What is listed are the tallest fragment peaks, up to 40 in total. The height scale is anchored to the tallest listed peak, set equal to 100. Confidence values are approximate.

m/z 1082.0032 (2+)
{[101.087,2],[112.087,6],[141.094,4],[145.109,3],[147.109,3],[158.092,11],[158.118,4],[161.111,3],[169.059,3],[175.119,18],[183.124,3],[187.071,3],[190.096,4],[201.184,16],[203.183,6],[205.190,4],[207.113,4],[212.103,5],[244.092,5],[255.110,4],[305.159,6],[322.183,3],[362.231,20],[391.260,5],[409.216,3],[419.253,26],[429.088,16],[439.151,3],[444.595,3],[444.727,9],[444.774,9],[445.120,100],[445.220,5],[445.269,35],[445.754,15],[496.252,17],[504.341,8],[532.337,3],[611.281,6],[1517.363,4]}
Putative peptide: [iTRAQ8plex]-GGISSGGEGM[Oxidation]QDRDSSFR 90%
Mods: an iTRAQ 8-plex tag on the N-terminus and oxidation on M10; Chemical formula: C79[13C]7H139N28[15N]O34S; Explained intensity: 34%; Backbone bonds with an ion: 8 of 17; Source protein: A-kinase anchor protein 8 (Akap8, Q63014); Residues: 110-127; Order not shown by the fragments: S4-R13
Ion assignments: {"112.087": "imm R-NH3", "158.092": "y1-NH3", "175.119": "y1", "244.092": "int. GGE", "305.159": "y2-NH3", "322.183": "y2", "362.231": "b1", "391.260": "a2", "409.216": "y3", "419.253": "b2", "496.252": "y4", "504.341": "a3", "532.337": "b3", "611.281": "y5"}

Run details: Taxonomy: Rattus rattus. Recorded for this sample: material: INS-1E insulinoma cells; strain: INS-1E. Digestion enzyme: trypsin. Mass spectrometer: LTQ Orbitrap Velos. Fragmentation method: HCD.